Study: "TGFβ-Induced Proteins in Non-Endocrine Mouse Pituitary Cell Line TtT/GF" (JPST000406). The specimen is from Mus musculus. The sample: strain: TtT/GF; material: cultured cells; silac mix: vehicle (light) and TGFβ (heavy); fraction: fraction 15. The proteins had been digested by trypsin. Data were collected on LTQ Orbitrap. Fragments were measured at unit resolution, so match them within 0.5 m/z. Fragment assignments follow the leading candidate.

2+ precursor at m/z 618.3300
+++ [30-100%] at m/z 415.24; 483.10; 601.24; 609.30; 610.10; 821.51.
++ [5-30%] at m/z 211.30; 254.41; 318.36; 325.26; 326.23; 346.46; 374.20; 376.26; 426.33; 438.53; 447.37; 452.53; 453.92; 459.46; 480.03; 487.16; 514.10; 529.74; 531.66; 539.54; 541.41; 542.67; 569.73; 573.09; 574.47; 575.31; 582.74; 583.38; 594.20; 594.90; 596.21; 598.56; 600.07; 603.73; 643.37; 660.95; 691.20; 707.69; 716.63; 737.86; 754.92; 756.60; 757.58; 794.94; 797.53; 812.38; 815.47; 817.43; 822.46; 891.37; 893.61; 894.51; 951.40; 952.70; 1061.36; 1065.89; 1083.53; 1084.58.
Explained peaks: y3 +MMK(+6) = 415.24, y5 +LD = 643.37, y6 +L = 756.60, y7 +H = 893.61, y7++ = 447.37, y8++ +A = 483.10, y9++ +L = 539.54, b8 = 821.51, b9 +M = 952.70, b10 +M = 1083.53, b4-H2O = 325.26, prec-H2O++ = 609.30, b8 13C = 822.46
Suggested sequence: ASLAHLLDMMK(+6)
ID confidence: near certain, 99%
PTMs: a heavy SILAC label on K11 | Monoisotopic mass: 1234.6509 Da | Error: -4.4 ppm | Matched intensity: 37% | Cleavages seen: 8 of 10 | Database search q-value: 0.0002 | Taxon: Mus musculus | Precursor neutral mass: 1234.645 Da